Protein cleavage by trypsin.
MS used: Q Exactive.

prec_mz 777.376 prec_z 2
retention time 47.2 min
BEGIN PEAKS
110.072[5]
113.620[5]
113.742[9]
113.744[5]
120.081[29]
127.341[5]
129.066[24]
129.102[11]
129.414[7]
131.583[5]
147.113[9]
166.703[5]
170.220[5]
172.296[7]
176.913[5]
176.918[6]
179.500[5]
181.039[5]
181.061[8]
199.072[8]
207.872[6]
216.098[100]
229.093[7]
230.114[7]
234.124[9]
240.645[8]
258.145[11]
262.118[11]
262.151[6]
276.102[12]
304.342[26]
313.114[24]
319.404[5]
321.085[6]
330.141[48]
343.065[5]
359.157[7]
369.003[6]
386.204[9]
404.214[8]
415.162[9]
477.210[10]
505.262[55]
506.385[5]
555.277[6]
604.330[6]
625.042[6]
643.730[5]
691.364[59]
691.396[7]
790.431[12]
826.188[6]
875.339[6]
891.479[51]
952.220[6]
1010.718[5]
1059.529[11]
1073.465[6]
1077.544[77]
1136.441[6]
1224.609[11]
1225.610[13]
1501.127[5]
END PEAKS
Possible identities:
* TNNFGETVSVTQEK, probability 99%
Mods: none
Chemical formula: C65H104N18O26
Calculated mass: 1552.7369 Da
Bonds covered: 10 of 13
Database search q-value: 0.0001
Interpreted peaks: 120.08: imm(F), 129.10: y1-H2O, 147.11: y1, 199.07: b2-NH3, 216.10: b2, 229.09: NN internal, 230.11: TQ internal, 234.12: NF-CO internal, 258.15: y2-H2O, 262.12: NF internal, 313.11: b3-NH3, 330.14: b3, 359.16: TQE internal, 386.20: y3-H2O, 404.21: y3, 477.21: b4, 505.26: y4, 604.33: y5, 691.36: y6, 790.43: y7, 891.48: y8, 1059.53: y10-H2O, 1077.54: y10, 1224.61: y11, 1225.61: y11 isotope